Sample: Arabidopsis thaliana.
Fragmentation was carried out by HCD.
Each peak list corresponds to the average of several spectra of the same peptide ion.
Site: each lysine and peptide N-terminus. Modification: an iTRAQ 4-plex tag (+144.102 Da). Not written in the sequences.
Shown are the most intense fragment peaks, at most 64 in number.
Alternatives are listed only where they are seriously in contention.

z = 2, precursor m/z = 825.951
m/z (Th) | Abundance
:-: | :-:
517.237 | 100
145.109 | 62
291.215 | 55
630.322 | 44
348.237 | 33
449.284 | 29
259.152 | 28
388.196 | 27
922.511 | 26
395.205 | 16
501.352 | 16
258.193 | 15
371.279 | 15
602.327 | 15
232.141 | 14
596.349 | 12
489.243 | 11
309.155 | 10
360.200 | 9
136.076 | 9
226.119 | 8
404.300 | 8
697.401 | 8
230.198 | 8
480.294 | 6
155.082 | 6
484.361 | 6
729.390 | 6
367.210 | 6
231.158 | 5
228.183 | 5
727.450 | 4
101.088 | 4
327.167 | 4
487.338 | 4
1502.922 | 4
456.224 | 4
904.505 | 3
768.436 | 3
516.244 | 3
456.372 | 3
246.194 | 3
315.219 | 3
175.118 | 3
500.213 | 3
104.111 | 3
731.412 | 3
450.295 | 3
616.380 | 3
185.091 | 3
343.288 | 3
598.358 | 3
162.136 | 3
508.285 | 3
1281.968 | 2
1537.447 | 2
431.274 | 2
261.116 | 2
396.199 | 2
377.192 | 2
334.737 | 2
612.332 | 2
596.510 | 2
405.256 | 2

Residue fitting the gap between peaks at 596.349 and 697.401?
Spacing 101.052 -> threonine (T), residue mass 101.048.

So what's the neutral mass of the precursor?
1649.887 Da, the result of (m/z minus 1.00728) times 2.

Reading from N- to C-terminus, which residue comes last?
Lysine, i.e. K.

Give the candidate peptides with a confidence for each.
NEELVPGATFTGK
Estimated confidence: very high

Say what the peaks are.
[(145.109, "tag ion"), (155.082, "int(PG)"), (226.119, "int(PGA)"), (231.158, "a1"), (259.152, "b1"), (291.215, "y1"), (327.167, "int(PGAT)"), (348.237, "y2"), (360.200, "a2"), (388.196, "b2"), (431.274, "y3-H2O"), (449.284, "y3"), (450.295, "y3 isotope"), (489.243, "a3"), (500.213, "b3-NH3"), (517.237, "b3"), (596.349, "y4"), (602.327, "a4"), (630.322, "b4"), (697.401, "y5"), (729.390, "b5"), (768.436, "y6"), (904.505, "y8-H2O"), (922.511, "y8")]